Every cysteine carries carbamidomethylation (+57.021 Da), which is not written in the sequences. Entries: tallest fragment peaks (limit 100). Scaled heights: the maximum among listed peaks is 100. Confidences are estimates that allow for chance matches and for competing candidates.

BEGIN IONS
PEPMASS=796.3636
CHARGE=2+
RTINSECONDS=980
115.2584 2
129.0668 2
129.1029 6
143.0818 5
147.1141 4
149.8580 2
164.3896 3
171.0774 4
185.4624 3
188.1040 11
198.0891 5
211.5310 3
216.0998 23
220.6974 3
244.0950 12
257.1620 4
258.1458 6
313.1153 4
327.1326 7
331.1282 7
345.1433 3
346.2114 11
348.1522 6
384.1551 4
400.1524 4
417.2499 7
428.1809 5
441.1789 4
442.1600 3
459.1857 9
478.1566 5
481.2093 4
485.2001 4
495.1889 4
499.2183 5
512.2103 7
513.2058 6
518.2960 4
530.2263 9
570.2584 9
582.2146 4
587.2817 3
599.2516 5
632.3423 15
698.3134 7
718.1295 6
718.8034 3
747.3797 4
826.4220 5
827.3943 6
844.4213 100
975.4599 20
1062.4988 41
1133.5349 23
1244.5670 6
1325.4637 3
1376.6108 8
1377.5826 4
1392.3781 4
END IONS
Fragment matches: 147.1141 is y1; 346.2114 is y3; 417.2499 is y4; 518.2960 is y5; 632.3423 is y6; 844.4213 is y8; 975.4599 is y9; 1062.4988 is y10; 1133.5349 is y11; 1376.6108 is y13; 216.0998 is b2; 331.1282 is b3; 459.1857 is b4; 530.2263 is b5; 129.1029 is y1-H2O; 257.1620 is y2-H2O; 258.1458 is y2-NH3; 826.4220 is y8-H2O; 827.3943 is y8-NH3; 1244.5670 is y12-NH3; 198.0891 is b2-H2O; 313.1153 is b3-H2O; 441.1789 is b4-H2O; 442.1600 is b4-NH3; 512.2103 is b5-H2O; 599.2516 is b6-H2O; 188.1040 is a2; 143.0818 is int(AA); 244.0950 is int(DQ); 327.1326 is int(PDN); 345.1433 is int(TDQ); 428.1809 is int(PDNT); 499.2183 is int(PDNTA); 570.2584 is int(PDNTAA)
ID: NTDQASMPDNTAAQK (0.99)
Mods: none
Error: +11.5 ppm
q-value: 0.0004
Measured neutral mass: 1590.713 Da

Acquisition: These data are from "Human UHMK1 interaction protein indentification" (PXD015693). Taxonomy: Homo sapiens. Sample details: strain: HEK293T; material: cells; extract: anti-Flag M2 immunoprecipitate, SDS-PAGE gel; method: LCQ Classic ion trap MS/MS. Peptides were produced with trypsin as the protease. MS/MS fragmentation: HCD.